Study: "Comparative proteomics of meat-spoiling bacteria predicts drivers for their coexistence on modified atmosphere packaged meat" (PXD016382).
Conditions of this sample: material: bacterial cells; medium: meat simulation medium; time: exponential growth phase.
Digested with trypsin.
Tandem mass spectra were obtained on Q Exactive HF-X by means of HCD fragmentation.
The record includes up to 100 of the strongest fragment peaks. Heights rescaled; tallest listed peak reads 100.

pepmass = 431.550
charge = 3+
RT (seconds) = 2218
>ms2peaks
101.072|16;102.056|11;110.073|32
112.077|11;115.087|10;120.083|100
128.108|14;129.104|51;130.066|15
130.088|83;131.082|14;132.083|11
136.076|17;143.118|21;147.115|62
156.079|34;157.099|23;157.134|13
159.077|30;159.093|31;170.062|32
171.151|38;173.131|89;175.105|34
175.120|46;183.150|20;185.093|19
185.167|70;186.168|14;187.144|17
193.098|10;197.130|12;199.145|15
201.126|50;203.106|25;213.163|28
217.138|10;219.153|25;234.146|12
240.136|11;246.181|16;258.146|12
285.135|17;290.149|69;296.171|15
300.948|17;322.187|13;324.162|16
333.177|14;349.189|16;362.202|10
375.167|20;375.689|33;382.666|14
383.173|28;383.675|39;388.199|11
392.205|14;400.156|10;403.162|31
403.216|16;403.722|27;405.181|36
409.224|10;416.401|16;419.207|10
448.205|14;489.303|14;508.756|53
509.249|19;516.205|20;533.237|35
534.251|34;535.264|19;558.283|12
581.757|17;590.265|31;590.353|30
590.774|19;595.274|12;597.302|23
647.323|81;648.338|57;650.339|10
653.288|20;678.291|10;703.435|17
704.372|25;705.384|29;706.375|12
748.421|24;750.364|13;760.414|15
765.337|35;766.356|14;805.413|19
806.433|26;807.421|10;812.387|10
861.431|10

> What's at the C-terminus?
Arginine, symbol R.

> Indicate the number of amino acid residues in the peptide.
The peptide has 10 residues.

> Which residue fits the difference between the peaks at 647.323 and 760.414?
Delta = 113.091; match: leucine or isoleucine (L/I) (residue mass 113.084).

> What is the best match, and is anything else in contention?
IDRFDIQDDR - secure, 99%

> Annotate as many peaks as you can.
175.12 y1+ +R, 290.15 y2+ +D, 405.18 y3+ +D, 533.24 y4+ +Q, 590.27 y9++, 647.32 b5+, 324.16 b5++, 760.41 b6+ +I, 516.21 y4-NH3+, 581.76 y9-NH3++, 201.13 a2+, 419.21 int DRF, 101.07 imm(Q), 120.08 imm(F)

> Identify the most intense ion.
The peak at m/z 120.083 is the ion imm(F), which here means the immonium ion of phenylalanine.